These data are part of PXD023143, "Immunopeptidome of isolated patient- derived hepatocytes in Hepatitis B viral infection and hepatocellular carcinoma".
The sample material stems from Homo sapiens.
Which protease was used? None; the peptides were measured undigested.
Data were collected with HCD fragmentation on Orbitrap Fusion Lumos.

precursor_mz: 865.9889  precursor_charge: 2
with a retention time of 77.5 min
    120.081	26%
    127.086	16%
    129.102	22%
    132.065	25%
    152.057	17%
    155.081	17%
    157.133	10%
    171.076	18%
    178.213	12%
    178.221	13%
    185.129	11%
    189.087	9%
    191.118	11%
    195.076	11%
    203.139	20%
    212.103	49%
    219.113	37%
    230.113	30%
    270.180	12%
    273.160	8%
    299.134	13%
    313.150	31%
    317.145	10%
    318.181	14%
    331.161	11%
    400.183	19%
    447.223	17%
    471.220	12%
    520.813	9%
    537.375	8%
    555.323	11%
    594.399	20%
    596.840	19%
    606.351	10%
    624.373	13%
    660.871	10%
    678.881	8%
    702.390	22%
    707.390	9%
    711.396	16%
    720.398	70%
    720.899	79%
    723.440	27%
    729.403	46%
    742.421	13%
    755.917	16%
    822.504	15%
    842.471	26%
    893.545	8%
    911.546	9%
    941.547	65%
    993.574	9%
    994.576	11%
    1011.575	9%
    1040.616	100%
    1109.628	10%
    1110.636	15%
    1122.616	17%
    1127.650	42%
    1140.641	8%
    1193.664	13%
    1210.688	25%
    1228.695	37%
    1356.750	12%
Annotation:
y_2	203.14
b_2	219.11
b_3	318.18
b_4	447.22
b_7	729.40
b_8	842.47
b_9	941.55
b_10	1040.62
b_10²⁺	520.81
b_11	1127.65
b_12	1228.70
b_13	1356.75
b_13²⁺	678.88
y_2-H2O	185.13
b_11-H2O	1109.63
b_11-NH3	1110.64
b_11-H2O²⁺	555.32
b_12-H2O	1210.69
b_14-H2O²⁺	720.40
b_14-NH3²⁺	720.90
b_15-H2O²⁺	755.92
a_2	191.12
GP-CO internal	127.09
GP internal	155.08
ST-H2O internal	171.08
ST internal	189.09
TQ-H2O internal	212.10
TQ internal	230.11
STQ-H2O internal	299.13
TQT-H2O internal	313.15
STQ internal	317.15
TQT internal	331.16
PKLVV internal	537.38
immonium F	120.08
Interpretation: FAVEGPKLVVSTQTALA
Conf.: almost certain
Next best: none
Molecular formula: C79H131N19O24
Precursor mass error: +1.0 ppm
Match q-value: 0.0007
Source protein: Albumin (ALB, P02769)
Protein's organism: Bos taurus
Stretches of unproven order: F1-A2, G5-K7, T14-A15, L16-A17